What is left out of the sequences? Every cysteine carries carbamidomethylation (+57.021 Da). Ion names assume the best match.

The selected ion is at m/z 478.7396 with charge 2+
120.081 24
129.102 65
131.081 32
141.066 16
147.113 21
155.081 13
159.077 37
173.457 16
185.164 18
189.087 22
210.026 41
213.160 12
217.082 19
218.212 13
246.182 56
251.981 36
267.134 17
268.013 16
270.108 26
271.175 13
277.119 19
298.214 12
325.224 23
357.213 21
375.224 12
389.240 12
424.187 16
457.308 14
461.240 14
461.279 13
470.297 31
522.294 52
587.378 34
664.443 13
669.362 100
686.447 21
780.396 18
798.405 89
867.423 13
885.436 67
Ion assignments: 120.081 [imm. F], 129.102 [y1-H2O], 131.081 [a2], 141.066 [b2-H2O], 147.113 [y1], 159.077 [b2], 189.087 [internal-SE-CO], 217.082 [internal-SE], 246.182 [y2], 270.108 [b3-H2O], 277.119 [internal-EF], 357.213 [y3-H2O], 375.224 [y3], 424.187 [internal-EFF], 522.294 [y4], 669.362 [y5], 780.396 [y6-H2O], 798.405 [y6], 867.423 [y7-H2O], 885.436 [y7]
Potential peptides: {"ASEFFEVK": "confident, 99%"}
Chemical formula: C45H65N9O14
Calculated monoisotopic mass: 955.4651 Da
Mass error: -0.5 ppm
Intensity explained: 66%
From protein: LemA family protein (cbdbA1675, A0A916NW95)
Protein positions: 169-176
Taxon: Dehalococcoides mccartyi
Observed mass: 955.465 Da

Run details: The biological material was derived from Dehalococcoides mccartyi CBDB1. Proteolysis: trypsin.